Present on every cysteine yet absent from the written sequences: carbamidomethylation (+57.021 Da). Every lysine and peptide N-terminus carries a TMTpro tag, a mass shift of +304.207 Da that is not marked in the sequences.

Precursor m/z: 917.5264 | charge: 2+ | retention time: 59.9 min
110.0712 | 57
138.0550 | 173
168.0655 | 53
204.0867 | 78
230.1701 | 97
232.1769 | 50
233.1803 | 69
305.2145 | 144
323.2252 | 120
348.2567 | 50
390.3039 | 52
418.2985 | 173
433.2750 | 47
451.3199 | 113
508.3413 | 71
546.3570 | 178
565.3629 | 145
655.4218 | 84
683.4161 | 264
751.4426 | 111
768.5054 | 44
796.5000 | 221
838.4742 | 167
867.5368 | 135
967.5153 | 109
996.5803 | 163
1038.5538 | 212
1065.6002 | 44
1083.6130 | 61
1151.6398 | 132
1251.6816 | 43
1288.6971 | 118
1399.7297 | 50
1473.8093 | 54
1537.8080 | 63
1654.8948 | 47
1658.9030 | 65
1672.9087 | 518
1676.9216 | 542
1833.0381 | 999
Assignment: LQHLAESWGGK, 99%
Elemental formula: C71[13C]14H134N18[15N]4O22; Precursor error: -0.6 ppm; Matched intensity: 49%; Bond coverage: 10 of 10; Source protein: E3 ubiquitin-protein ligase HUWE1 (Huwe1, P51593); Residues: 163-173; Species: Rattus norvegicus; Precursor neutral mass: 1833.038 Da; Stretches of unproven order: none
Interpreted peaks:
110.0712 | 57 H immonium
138.0550 | 173 none
168.0655 | 53 none
204.0867 | 78 none
230.1701 | 97 none
232.1769 | 50 none
233.1803 | 69 none
305.2145 | 144 intact tag
323.2252 | 120 none
348.2567 | 50 none
390.3039 | 52 a1
418.2985 | 173 b1
433.2750 | 47 none
451.3199 | 113 y1
508.3413 | 71 y2
546.3570 | 178 b2
565.3629 | 145 y3
655.4218 | 84 a3
683.4161 | 264 b3
751.4426 | 111 y4
768.5054 | 44 a4
796.5000 | 221 b4
838.4742 | 167 y5
867.5368 | 135 b5
967.5153 | 109 y6
996.5803 | 163 b6
1038.5538 | 212 y7
1065.6002 | 44 b7-H2O
1083.6130 | 61 b7
1151.6398 | 132 y8
1251.6816 | 43 b8-H2O
1288.6971 | 118 y9
1399.7297 | 50 y10-NH3
1473.8093 | 54 none
1537.8080 | 63 none
1654.8948 | 47 none
1658.9030 | 65 none
1672.9087 | 518 none
1676.9216 | 542 none
1833.0381 | 999 none

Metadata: In terms of species, the sample is from Rattus norvegicus. Sample conditions: material: hippocampus; time: aged (70 weeks old at start); tmt mix: ethanol gavage and water gavage rats; fraction: 14. The proteins had been digested by trypsin. Instrument = Q Exactive HF.